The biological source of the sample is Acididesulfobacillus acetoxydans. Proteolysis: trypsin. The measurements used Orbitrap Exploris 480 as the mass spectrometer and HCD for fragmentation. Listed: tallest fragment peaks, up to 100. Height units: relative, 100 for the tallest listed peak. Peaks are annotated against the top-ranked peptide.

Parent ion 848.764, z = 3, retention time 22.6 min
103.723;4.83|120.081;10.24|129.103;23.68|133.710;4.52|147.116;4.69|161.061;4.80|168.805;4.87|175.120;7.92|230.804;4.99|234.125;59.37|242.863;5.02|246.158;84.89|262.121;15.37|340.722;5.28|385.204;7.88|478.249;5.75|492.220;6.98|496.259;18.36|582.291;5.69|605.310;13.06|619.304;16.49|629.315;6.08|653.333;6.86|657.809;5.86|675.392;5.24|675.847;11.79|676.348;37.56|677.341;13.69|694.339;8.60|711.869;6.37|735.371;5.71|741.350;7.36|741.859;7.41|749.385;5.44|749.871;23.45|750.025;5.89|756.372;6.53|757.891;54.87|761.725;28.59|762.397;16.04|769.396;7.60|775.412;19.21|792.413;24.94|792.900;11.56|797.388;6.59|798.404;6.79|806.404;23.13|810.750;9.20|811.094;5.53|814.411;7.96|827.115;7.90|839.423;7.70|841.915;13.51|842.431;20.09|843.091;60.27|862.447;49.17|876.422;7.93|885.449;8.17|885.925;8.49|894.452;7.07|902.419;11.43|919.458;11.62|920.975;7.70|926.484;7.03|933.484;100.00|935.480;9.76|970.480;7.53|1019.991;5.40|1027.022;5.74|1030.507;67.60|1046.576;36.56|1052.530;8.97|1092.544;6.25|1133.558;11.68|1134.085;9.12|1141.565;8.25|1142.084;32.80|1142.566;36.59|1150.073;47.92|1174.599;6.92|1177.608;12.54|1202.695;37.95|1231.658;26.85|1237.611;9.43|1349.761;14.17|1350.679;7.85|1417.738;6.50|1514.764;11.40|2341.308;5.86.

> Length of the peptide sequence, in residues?
A total of 24 residues.

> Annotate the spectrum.
175.120 = y1 +R, 246.158 = y2 +A, 492.220 = y4 +MD, 605.310 = y5 +L, 676.348 = y6 +A, 775.412 = y7 +V, 862.447 = y8 +S, 933.484 = y9 +A, 1046.576 = y10 +I, 1231.658 = y12 +GQ, 1417.738 = y14 +GE, 1514.764 = y15 +P, 757.891 = y15^2, 1142.084 = y22^2, 761.725 = y22^3, 810.750 = y23^3 +F, 262.121 = b2 +NF, 629.315 = b5 +PNR, 902.419 = b8 +EGS, 1030.507 = b9 +K, 806.404 = b15^2, 841.915 = b16^2 +A, 885.449 = b17^2 +S, 970.480 = b19^2 +VA, 1027.022 = b20^2 +L, 1092.544 = b21^2 +M, 1150.073 = b22^2 +D, 749.385 = y15-NH3^2, 1133.558 = y22-NH3^2, 741.350 = b14-NH3^2, 797.388 = b15-H2O^2, 876.422 = b17-H2O^2, 1141.565 = b22-NH3^2, 234.125 = a2, 843.091 = p-NH3^3, 582.291 = internal PGEGQI, 120.081 = immonium F, 741.859 = b14-NH3^2 M+1

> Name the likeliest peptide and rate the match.
NFPNREGSKPGEGQIASVALMDAR [confident]